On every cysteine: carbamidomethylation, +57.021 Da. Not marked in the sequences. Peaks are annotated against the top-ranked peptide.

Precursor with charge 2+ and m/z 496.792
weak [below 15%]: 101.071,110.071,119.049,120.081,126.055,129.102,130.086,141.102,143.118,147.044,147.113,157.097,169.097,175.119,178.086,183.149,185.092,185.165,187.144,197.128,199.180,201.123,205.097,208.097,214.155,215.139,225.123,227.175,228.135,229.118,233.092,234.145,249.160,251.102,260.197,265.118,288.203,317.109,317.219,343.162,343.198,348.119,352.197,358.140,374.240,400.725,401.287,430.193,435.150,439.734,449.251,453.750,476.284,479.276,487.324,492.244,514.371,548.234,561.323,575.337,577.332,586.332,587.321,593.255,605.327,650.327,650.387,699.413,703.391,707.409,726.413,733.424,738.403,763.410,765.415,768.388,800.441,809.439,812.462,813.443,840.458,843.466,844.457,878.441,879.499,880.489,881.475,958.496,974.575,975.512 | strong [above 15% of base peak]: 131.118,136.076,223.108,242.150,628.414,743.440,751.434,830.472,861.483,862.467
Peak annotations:
* 101.071 = immonium Q
* 129.102 = y1-H2O
* 130.086 = y1-NH3
* 136.076 = immonium Y
* 147.113 = y1
* 214.155 = a2
* 225.123 = b2-NH3
* 228.135 = int LGG
* 242.150 = b2
* 260.197 = y2
* 265.118 = int TY
* 317.219 = y3
* 343.198 = b3
* 374.240 = y4
* 487.324 = y5
* 650.387 = y6
* 733.424 = y7-H2O
* 751.434 = y7
* 861.483 = y8-H2O
* 862.467 = y8-NH3
* 879.499 = y8
Candidate sequences: {"LQTYLGGIK": 0.99}
Matched intensity: 42%; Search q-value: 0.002; Protein: Small ribosomal subunit protein uS2c (rps2, Q3C1H0); Order taken from the database: none

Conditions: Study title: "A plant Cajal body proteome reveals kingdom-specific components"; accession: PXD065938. The sample was sourced from Nicotiana benthamiana. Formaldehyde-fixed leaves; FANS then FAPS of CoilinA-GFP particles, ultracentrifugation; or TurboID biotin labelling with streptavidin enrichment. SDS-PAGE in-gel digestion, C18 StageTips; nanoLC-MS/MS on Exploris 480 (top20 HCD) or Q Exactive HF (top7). Sample conditions: material: leaf nuclear fractions and isolated Cajal bodies; extract: fluorescence-activated sorted nuclei and particles, crosslink reversed; method: label-free, Orbitrap Exploris 480, top20 HCD; pooled peak list. Cleaved with trypsin. Fragment peaks have been charge-reduced to 1+ wherever their charge could be determined.